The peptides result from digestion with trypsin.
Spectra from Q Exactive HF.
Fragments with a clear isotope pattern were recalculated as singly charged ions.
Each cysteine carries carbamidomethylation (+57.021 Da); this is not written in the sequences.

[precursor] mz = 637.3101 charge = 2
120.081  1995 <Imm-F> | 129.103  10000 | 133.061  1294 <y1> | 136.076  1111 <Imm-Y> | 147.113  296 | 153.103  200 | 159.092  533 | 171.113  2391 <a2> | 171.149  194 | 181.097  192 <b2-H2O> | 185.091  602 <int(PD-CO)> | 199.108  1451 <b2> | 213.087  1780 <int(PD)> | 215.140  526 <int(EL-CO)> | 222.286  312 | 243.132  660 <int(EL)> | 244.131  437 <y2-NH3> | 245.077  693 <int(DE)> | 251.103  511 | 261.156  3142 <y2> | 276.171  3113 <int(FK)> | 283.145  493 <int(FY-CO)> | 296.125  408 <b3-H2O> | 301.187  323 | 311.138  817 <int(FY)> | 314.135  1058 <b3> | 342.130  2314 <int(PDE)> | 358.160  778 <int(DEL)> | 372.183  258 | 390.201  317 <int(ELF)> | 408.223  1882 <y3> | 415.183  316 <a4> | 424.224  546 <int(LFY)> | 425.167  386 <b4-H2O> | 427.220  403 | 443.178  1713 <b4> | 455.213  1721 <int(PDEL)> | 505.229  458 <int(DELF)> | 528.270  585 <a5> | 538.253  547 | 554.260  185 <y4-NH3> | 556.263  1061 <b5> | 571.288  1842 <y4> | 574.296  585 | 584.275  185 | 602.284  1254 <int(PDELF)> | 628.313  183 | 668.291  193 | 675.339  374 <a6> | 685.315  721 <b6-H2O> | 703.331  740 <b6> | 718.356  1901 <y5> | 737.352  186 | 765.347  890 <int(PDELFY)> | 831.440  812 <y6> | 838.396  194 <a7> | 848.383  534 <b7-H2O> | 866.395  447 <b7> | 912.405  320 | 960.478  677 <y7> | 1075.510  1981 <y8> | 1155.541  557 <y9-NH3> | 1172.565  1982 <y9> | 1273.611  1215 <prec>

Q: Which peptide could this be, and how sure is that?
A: {"TPDELFYFKN": "almost certain"}

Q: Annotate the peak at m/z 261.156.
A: mz=261.156; ion=y2; description=the last 2 residues (KN), charge 1+

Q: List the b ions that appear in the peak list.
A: b2, b3, b4, b5, b6 and b7.